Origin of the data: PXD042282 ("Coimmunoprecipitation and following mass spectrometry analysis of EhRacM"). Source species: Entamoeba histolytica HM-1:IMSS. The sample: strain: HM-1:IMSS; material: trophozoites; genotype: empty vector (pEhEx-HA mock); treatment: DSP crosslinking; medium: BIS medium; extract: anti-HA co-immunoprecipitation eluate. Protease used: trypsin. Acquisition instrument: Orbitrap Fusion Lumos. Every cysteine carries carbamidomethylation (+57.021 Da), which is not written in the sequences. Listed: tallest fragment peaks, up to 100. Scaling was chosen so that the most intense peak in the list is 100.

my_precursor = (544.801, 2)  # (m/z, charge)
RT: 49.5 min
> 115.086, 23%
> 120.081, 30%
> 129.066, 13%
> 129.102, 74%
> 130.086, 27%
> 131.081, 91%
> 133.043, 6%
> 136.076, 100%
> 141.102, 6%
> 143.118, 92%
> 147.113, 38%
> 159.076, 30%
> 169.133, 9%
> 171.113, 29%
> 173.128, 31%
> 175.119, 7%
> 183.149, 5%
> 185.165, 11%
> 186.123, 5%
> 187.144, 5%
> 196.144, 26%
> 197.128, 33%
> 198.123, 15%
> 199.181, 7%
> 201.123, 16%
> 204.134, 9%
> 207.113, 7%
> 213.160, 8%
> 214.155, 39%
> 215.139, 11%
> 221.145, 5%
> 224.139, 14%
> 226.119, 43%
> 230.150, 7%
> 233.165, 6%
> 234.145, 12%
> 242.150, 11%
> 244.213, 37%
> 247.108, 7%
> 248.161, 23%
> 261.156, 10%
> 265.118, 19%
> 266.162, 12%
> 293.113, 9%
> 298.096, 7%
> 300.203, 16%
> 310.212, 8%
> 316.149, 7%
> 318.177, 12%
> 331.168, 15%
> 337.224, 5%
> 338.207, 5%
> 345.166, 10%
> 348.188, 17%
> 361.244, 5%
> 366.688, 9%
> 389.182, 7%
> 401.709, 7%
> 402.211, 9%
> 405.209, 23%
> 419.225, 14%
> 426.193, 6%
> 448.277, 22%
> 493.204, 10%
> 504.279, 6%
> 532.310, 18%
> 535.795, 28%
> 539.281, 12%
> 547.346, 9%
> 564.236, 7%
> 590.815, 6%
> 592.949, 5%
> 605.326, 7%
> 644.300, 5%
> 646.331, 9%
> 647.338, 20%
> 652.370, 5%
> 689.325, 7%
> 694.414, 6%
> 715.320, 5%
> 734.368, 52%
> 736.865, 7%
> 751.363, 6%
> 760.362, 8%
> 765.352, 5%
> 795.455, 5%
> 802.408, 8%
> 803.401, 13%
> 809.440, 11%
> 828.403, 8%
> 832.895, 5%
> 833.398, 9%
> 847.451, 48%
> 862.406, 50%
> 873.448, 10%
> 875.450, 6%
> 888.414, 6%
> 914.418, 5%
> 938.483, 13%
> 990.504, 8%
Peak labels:
147.113	y1 +K
234.145	y2 +S
348.188	y3 +N
419.225	y4 +A
532.310	y5 +L
647.338	y6 +D
734.368	y7 +S
847.451	y8 +L
242.150	b2 +QI
129.102	y1-H2O
130.086	y1-NH3
224.139	b2-H2O
337.224	b3-H2O
338.207	b3-NH3
539.281	b5-H2O
652.370	b6-H2O
214.155	a2
535.795	precursor-H2O(2+)
316.149	internal LSD
Best candidate: QILSDLANSK
Conf.: almost certain
PTMs: none | Molecular formula: C46H81N13O17 | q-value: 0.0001 | Protein: t-SNARE coiled-coil homology domain-containing protein (EHI_021410, A0A8U0WPX7) | Protein's organism: Entamoeba histolytica | Order not shown by the fragments: Q1-I2
Likely co-fragmented peptide: SAYENKEDFVSLTK, 3+, precursor 544.27. Ions: b2 159.076, y2 248.161, y3 361.244, y4 448.277, y5 547.346, y6 694.414, y7 809.440, y8 938.483